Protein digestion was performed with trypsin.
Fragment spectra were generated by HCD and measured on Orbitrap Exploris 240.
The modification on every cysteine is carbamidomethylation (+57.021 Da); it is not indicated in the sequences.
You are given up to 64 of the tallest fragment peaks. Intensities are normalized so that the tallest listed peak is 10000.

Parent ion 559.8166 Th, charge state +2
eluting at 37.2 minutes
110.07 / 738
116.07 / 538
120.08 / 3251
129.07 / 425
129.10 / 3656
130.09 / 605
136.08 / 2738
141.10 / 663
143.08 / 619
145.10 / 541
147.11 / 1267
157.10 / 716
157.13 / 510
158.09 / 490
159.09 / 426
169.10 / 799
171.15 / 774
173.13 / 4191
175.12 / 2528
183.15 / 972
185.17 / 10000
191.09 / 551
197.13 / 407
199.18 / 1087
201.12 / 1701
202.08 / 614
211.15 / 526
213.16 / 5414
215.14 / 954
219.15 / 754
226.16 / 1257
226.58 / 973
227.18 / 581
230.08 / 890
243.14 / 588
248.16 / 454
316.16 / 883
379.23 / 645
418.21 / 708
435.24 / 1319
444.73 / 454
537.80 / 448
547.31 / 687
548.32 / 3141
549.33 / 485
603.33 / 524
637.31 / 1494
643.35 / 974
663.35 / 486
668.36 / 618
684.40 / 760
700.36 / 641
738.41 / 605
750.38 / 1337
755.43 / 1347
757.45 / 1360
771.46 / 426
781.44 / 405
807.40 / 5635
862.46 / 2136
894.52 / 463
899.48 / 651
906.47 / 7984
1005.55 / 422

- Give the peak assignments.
    175.12 y1 +R
  435.24 y3 +PY
  548.32 y4 +L
  663.35 y5 +D
  750.38 y6 +S
  807.40 y7 +G
  906.47 y8 +V
  213.16 b2 +LV
  684.40 b7
  781.44 b8 +P
  158.09 y1-NH3
  418.21 y3-NH3
  444.73 y8-H2O 2+
  185.17 a2
  129.10 internal VG-CO
  157.10 internal VG
  183.15 internal LP-CO
  211.15 internal LP
  136.08 imm(Y)

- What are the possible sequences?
  LVVGSDLPYR
Conf.: confident